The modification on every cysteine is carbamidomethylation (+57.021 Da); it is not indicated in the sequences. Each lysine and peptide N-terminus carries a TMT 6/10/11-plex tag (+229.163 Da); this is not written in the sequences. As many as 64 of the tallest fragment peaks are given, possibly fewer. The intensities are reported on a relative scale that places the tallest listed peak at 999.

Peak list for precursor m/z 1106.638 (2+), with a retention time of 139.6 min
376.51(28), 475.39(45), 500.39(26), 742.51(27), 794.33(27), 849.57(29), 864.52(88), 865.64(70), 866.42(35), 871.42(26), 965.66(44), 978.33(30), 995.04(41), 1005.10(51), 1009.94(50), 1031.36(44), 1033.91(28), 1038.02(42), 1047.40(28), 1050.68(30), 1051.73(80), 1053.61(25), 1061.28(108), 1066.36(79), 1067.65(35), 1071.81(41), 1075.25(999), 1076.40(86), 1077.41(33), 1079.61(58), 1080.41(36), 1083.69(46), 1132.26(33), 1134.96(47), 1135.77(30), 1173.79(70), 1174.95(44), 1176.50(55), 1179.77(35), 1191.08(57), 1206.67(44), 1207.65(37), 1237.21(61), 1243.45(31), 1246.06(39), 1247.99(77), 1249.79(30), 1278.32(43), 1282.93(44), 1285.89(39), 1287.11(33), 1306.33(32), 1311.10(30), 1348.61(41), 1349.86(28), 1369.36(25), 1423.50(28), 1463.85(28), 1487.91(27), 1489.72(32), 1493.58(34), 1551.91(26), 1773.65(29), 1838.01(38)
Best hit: AVVYSN[Deamidated]TIQSIM[Oxidation]AIVK (50%)
Neutral mass: 2211.261 Da
Identified fragments:
864.52  b6
1247.99  y9
1134.96  y8
475.39  y2
1206.67  b9
965.66  b7
1207.65  b9 M+1
1050.68  a8
1135.77  y8 M+1
376.51  y1
1463.85  y11

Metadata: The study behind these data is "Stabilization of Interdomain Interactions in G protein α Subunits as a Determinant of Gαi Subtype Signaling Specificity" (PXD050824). Biological source: Homo sapiens. Peptides were produced with trypsin as the protease. Instrument: Orbitrap Fusion; fragmentation: CID. Fragment masses are of low resolution, good to about 0.5 m/z.